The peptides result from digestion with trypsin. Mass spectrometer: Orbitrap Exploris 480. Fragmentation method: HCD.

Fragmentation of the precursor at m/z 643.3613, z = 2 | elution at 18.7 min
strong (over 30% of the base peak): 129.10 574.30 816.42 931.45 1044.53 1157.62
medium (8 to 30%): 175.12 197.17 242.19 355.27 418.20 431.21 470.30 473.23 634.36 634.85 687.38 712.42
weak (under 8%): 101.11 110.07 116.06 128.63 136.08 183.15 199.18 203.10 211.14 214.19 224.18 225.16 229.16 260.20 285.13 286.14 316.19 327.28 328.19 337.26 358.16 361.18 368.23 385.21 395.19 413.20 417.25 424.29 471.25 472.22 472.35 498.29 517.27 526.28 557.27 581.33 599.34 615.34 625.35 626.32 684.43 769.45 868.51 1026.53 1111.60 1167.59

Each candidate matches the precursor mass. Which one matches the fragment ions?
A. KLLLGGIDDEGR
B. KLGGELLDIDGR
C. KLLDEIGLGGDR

KLLDEIGLGGDR, choice C.

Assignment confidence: very high
Ion assignments: 101.11 a1, 175.12 y1, 214.19 a2, 224.18 b2-H2O, 225.16 b2-NH3, 242.19 b2, 327.28 a3, 337.26 b3-H2O, 355.27 b3, 358.16 LDE internal, 470.30 b4, 471.25 LLDE internal, 517.27 y5, 557.27 y6-NH3, 574.30 y6, 581.33 b5-H2O, 599.34 b5, 634.36 parent-H2O^2, 634.85 parent-NH3^2, 684.43 a6, 687.38 y7, 712.42 b6, 769.45 b7, 816.42 y8, 931.45 y9, 1026.53 y10-H2O, 1044.53 y10, 1111.60 b11, 1157.62 y11